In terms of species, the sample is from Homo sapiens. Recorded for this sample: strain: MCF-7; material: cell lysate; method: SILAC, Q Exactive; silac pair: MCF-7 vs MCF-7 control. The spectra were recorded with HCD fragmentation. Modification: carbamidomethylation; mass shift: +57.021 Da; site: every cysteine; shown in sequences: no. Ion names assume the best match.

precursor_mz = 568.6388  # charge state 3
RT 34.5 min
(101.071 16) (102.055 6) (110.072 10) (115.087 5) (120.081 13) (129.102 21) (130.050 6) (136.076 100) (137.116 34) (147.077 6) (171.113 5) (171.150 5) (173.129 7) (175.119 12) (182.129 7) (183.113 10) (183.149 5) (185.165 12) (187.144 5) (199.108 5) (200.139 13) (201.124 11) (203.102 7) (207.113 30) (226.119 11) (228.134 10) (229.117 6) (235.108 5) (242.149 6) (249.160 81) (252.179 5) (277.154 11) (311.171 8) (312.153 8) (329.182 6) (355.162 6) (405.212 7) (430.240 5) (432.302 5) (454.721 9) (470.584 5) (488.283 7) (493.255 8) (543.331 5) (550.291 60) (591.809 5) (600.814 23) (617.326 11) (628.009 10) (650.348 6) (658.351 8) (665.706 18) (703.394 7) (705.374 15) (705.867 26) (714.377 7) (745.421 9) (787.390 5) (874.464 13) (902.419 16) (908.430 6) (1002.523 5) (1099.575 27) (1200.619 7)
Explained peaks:
175.119 y1
488.283 y4
617.326 y5
745.421 y6
874.464 y7
1002.523 y8
1099.575 y9
550.291 y9(2+)
1200.619 y10
600.814 y10(2+)
650.348 y11(2+)
714.377 y12(2+)
277.154 b2
405.212 b3
493.255 y8-NH3(2+)
591.809 y10-H2O(2+)
705.374 y12-H2O(2+)
705.867 y12-NH3(2+)
249.160 a2
171.113 internal-TP-CO
173.129 internal-VT-CO
183.113 internal-VT-H2O
199.108 internal-TP
200.139 internal-QV-CO
201.124 internal-VT
226.119 internal-PQ
228.134 internal-QV
242.149 internal-IQ
311.171 internal-QVT-H2O
329.182 internal-QVT
355.162 internal-PQE
101.071 immonium Q
102.055 immonium E
136.076 immonium Y
Sequence: YIQVTPQEKEAIER, 0.99
Formula: C75H122N20O25; Matched intensity: 66%; Precursor neutral mass: 1702.895 Da; Stretches of unproven order: Y1-I2, A11-E13